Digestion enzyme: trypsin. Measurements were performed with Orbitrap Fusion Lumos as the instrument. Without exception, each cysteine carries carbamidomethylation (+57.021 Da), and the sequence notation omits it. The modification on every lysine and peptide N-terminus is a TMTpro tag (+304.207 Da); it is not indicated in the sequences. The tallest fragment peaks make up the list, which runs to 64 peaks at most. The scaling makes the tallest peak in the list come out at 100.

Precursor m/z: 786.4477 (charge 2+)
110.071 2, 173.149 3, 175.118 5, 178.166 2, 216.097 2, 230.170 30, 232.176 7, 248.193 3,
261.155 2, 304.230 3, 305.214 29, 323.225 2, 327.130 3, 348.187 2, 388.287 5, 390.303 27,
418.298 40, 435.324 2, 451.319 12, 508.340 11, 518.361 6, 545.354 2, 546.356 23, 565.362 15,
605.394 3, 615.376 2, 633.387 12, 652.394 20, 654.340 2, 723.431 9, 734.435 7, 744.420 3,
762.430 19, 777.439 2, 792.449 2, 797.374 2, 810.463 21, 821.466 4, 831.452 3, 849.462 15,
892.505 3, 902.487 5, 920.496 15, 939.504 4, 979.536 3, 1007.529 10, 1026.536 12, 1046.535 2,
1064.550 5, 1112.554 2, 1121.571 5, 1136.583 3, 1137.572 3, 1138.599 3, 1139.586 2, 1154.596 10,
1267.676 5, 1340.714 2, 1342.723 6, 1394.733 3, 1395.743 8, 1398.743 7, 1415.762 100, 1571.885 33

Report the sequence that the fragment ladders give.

The neutral mass calculated from the precursor m/z 786.4477 and charge 2+ is 1570.881 Da.

Here is the y series, read from the C-terminus and starting from water plus a proton (19.018):
y1 451.319: +432.301 = K(+304.21)
y2 508.340: +57.021 = G
y3 565.362: +57.022 = G
y4 652.394: +87.032 = S
y5 723.431: +71.037 = A
y6 810.463: +87.032 = S
y7 939.504: +129.041 = E
y8 1026.536: +87.032 = S
y9 1154.596: +128.060 = Q
How far from the last y ion to MH+? 417.29 = L/I with the terminal +304.21

For the b series, read from the N-terminus and start from a proton (1.007):
b1 418.298: +417.291 = L/I with the terminal +304.21
b2 546.356: +128.058 = Q
b3 633.387: +87.031 = S
b4 762.430: +129.043 = E
b5 849.462: +87.032 = S
b6 920.496: +71.034 = A
b7 1007.529: +87.033 = S
b8 1064.550: +57.021 = G
b9 1121.571: +57.021 = G
How far from the last b ion to MH+ minus water? 432.31 = K(+304.21)

The matching sequence is LQSESASGGK, which has a calculated mass of 1570.881 Da. The masses do not tell L from I, so that choice is not read from the ladders.

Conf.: 0.99
Fragment assignments: {"216.10": "internal QS", "305.21": "whole tag", "390.30": "a1", "418.30": "b1", "451.32": "y1", "508.34": "y2", "518.36": "a2", "546.36": "b2", "565.36": "y3", "605.39": "a3", "615.38": "b3-H2O", "633.39": "b3", "652.39": "y4", "723.43": "y5", "734.44": "a4", "744.42": "b4-H2O", "762.43": "b4", "777.44": "p-H2O²⁺", "792.45": "y6-H2O", "810.46": "y6", "821.47": "a5", "831.45": "b5-H2O", "849.46": "b5", "892.51": "a6", "902.49": "b6-H2O", "920.50": "b6", "939.50": "y7", "979.54": "a7", "1007.53": "b7", "1026.54": "y8", "1046.54": "b8-H2O", "1064.55": "b8", "1121.57": "b9", "1136.58": "y9-H2O", "1137.57": "y9-NH3", "1154.60": "y9", "1571.89": "p"}